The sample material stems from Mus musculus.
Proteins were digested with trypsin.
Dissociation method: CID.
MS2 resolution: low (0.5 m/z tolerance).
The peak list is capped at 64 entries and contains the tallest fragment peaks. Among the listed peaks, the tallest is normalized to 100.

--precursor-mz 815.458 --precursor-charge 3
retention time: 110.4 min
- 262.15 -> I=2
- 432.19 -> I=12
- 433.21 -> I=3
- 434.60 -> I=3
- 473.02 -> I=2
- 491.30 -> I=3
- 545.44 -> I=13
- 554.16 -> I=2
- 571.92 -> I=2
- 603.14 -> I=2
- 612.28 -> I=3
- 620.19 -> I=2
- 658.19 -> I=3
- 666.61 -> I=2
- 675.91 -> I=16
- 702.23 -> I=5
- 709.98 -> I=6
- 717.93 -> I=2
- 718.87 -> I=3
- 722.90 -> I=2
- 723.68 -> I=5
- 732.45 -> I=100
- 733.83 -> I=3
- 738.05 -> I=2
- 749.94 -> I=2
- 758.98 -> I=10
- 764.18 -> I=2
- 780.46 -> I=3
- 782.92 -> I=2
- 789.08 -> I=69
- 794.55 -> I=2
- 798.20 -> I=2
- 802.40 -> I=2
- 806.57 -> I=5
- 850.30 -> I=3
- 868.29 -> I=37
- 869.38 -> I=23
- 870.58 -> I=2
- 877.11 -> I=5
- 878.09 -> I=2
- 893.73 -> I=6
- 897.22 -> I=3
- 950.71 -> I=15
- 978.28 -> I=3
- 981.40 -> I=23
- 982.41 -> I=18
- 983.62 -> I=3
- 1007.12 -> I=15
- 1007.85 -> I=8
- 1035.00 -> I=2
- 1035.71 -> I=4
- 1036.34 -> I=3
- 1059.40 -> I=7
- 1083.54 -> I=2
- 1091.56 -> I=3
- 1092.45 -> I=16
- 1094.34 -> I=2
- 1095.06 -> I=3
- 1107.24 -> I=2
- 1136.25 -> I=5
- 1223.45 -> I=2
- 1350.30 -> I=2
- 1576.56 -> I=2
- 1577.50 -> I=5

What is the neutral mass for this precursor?
It is 2443.352 Da, since (m/z − 1.00728) × 3 gives that value.

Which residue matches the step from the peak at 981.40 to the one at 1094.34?
Observed difference: 112.94. Matching residue: leucine or isoleucine (L/I). Residue mass: 113.08.

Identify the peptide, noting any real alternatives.
* [+229.1629]-DQGSFLTEDQILPLLLGISR | 0.99

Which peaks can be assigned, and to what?
432.19 [y4], 433.21 [y4 isotope], 434.60 [y8++], 473.02 [b2], 491.30 [y9++], 545.44 [y5 or b8-H2O++], 658.19 [y6], 666.61 [b10-H2O++], 675.91 [b10++], 732.45 [b11++], 733.83 [y13++], 764.18 [b5], 789.08 [b12++], 850.30 [y8-H2O], 868.29 [y8], 869.38 [y8 isotope], 877.11 [b6], 878.09 [b6 isotope], 893.73 [b14++], 950.71 [b15++], 978.28 [b7], 981.40 [y9], 982.41 [y9 isotope], 1007.12 [b16++], 1092.45 [b18++], 1094.34 [y10], 1350.30 [b10], 1576.56 [b12]

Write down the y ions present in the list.
y4, y6, y8, y9, y10 and y13.

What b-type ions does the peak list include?
b2, b5, b6, b7, b10, b11, b12, b14, b15, b16 and b18.

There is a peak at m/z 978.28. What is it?
mz=978.28; ion=b7; description=the first 7 residues (DQGSFLT), charge 1+